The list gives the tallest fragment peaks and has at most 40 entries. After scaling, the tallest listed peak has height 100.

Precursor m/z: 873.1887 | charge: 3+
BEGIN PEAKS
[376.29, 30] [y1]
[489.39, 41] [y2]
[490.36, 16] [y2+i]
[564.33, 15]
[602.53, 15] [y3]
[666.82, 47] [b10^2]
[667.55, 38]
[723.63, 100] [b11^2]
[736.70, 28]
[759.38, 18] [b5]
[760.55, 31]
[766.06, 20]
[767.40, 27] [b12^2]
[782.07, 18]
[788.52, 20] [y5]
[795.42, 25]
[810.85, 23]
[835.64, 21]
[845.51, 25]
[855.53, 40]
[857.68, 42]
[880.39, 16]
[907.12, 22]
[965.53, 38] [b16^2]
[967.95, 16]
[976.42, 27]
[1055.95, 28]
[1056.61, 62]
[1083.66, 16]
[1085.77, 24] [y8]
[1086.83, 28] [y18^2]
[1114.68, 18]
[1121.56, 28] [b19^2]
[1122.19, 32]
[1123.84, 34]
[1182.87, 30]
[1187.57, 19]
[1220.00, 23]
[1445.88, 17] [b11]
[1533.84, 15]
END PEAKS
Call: (tmt)-TDLLSSLEMILSPTVVSILK(tmt) (90%)
Elemental formula: C113[13C]8H211N23[15N]2O35S; Monoisotopic mass: 2616.5429 Da; Error: +0.5 ppm; Taxon: Homo sapiens; Observed mass: 2616.544 Da; Order taken from the database: T1-D2, L3-S5, S6-I10, P13-V15

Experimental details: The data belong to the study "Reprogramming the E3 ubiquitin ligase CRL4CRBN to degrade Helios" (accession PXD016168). The biological source of the sample is Homo sapiens. Conditions of this sample: run type: fraction series; strain: Jurkat; material: cells; health: T-cell acute lymphoblastic leukemia cell line; time: 4 hours; tmt channels: vehicle (DMSO) x3, ALV1 1 µM, ALV2 1 µM; fraction: 16. The proteins were cleaved with trypsin. MS instrument: Orbitrap Fusion Lumos | fragmentation: CID. Fragment tolerance: 0.5 m/z.